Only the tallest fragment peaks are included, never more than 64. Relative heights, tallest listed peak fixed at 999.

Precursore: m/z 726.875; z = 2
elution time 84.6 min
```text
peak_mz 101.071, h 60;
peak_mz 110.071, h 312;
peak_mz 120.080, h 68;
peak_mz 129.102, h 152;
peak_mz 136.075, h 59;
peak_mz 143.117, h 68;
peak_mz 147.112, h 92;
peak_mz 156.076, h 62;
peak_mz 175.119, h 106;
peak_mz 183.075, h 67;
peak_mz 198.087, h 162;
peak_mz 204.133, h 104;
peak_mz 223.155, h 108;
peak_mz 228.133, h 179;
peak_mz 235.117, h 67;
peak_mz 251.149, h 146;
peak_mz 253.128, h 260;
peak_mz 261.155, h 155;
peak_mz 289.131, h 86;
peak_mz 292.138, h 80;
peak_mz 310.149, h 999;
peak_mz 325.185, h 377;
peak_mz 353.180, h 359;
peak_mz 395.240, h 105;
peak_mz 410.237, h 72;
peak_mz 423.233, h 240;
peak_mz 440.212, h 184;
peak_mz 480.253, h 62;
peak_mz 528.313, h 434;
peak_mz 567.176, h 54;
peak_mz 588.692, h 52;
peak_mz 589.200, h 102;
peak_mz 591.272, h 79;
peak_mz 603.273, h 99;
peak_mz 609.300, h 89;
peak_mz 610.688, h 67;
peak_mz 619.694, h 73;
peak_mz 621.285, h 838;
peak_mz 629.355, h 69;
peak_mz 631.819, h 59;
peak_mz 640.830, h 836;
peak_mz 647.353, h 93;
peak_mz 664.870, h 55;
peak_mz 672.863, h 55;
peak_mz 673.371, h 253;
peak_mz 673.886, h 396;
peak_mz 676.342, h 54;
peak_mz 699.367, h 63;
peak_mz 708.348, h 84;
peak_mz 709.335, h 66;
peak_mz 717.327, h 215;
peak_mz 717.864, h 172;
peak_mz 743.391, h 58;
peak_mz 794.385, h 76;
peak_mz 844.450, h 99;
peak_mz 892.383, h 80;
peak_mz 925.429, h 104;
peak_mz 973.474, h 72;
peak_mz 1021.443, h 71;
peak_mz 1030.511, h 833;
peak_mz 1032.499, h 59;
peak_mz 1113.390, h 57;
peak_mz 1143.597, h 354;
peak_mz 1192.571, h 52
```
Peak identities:
* 147.112 = y1+ +K
* 204.133 = y2+ +G
* 261.155 = y3+ +G
* 528.313 = y6+ +PGL
* 629.355 = y7+ +T
* 844.450 = y9+ +TN
* 1030.511 = y11+ +GE
* 1143.597 = y12+ +I
* 640.830 = y13++ +H
* 676.342 = y14++ +A
* 310.149 = b3+ +TAH
* 423.233 = b4+ +I
* 480.253 = b5+ +G
* 609.300 = b6+ +E
* 925.429 = b9+ +TNT
* 129.102 = y1-H2O+
* 631.819 = y13-H2O++
* 292.138 = b3-H2O+
* 395.240 = a4+
* 717.864 = precursor-H2O++
* 223.155 = internal HI-CO
* 228.133 = internal GLG
* 251.149 = internal HI
* 325.185 = internal PGLG
* 110.071 = imm H
Hits:
1) TAHIGETNTPGLGGK [confident, 99%]
Share of listed intensity explained: 56%
Cleavages seen: 11 of 14
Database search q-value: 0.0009
Stretches of unproven order: T7-N8, P10-L12

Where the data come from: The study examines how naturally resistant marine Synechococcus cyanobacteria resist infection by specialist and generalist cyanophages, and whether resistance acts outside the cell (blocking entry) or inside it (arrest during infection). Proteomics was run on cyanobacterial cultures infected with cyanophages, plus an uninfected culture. Cleaved with trypsin. How were the spectra acquired? On Q Exactive, using HCD.